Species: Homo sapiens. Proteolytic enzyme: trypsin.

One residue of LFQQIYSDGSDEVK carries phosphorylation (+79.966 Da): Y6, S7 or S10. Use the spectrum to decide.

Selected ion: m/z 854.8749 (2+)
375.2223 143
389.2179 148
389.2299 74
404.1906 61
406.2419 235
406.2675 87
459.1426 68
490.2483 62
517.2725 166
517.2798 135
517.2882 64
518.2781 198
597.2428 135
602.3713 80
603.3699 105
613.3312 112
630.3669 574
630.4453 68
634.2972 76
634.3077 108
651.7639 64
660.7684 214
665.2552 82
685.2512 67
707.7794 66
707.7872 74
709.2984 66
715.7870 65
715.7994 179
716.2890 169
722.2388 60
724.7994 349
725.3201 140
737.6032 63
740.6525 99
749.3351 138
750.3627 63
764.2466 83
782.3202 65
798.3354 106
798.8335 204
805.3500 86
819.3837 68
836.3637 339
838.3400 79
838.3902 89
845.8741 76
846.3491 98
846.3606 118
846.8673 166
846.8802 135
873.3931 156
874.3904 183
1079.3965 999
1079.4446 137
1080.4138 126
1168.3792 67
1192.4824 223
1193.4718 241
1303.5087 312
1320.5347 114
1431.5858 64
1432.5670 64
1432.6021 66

The site of modification is Y6; the peptide is LFQQIY[Phospho]SDGSDEVK. y8 at 836.3637 and b6 at 873.3931 can be explained by Y6 but not by S7. Looking at y6 at 634.3077, y8 at 836.3637 and b6 at 873.3931, the match is with Y6, not with S10.

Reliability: 99%
Assignments: y3 +EVK = 375.2223; y4 +D = 490.2483; y6 +GS = 634.3077; y7 +D = 749.3351; y8 +S = 836.3637; y9 +Y[Phospho] = 1079.3965; y10 +I = 1192.4824; y11 +Q = 1320.5347; y11(2+) = 660.7684; y12(2+) +Q = 724.7994; y13(2+) +F = 798.3354; b3 +LFQ = 389.2179; b4 +Q = 517.2798; b5 +I = 630.3669; b6 +Y[Phospho] = 873.3931; y11-NH3 = 1303.5087; y11-H2O(2+) = 651.7639; y12-NH3 = 1431.5858; y12-H2O(2+) = 715.7994; y12-NH3(2+) = 716.2890; b5-NH3 = 613.3312; precursor-H2O(2+) = 845.8741; precursor-NH3(2+) = 846.3606; int. FQQ = 404.1906; precursor-NH3(2+) isotope = 846.8673